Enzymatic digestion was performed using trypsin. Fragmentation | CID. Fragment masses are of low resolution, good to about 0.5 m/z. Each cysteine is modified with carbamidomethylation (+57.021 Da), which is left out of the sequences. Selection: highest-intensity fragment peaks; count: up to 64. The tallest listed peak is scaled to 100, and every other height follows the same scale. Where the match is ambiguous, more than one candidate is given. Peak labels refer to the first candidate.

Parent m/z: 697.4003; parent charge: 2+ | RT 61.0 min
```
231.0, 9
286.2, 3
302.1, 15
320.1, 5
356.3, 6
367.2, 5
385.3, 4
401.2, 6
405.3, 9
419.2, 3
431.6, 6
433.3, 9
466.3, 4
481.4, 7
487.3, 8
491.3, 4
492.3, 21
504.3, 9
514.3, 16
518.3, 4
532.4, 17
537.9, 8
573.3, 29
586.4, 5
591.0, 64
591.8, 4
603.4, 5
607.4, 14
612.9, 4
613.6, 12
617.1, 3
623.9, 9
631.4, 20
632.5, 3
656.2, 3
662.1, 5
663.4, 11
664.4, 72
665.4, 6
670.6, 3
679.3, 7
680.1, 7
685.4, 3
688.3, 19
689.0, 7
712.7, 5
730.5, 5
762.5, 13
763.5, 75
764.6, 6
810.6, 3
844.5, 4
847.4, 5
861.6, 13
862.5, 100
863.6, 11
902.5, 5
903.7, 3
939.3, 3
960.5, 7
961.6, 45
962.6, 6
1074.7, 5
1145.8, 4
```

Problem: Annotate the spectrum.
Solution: y(3) +NGR[Label:13C(6)15N(4)] = 356.3 | y(4) +K[Label:13C(6)15N(2)] = 492.3 | y(5) +D = 607.4 | y(6) +G = 664.4 | y(7) +V = 763.5 | y(8) +V = 862.5 | y(9) +V = 961.6 | y(9) 2+ = 481.4 | y(10) +L = 1074.7 | y(10) 2+ = 537.9 | y(11) +A = 1145.8 | y(11) 2+ = 573.3 | y(12) 2+ +T = 623.9 | b(3) +FTA = 320.1 | b(4) +L = 433.3 | b(5) +V = 532.4 | b(6) +V = 631.4 | b(7) +V = 730.5 | b(9) +GD = 902.5 | y(8)-H2O = 844.5 | b(2)-H2O = 231.0 | b(3)-H2O = 302.1 | b(5)-H2O = 514.3 | b(6)-H2O = 613.6 | a(4) = 405.3 | a(6) = 603.4 | parent-H2O 2+ = 688.3 | b(6) iso1 = 632.5 | y(6) iso1 = 665.4 | y(7) iso1 = 764.6 | y(8) iso1 = 863.6 | b(9) iso1 = 903.7 | y(9) iso1 = 962.6

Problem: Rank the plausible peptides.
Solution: FTALVVVGDK[Label:13C(6)15N(2)]NGR[Label:13C(6)15N(4)]
Probability: 99%

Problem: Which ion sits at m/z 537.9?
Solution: The ion at m/z 537.9 is y(10) 2+, corresponding to the last 10 residues (LVVVGDKNGR), charge 2+.

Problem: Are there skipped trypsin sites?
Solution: There are none.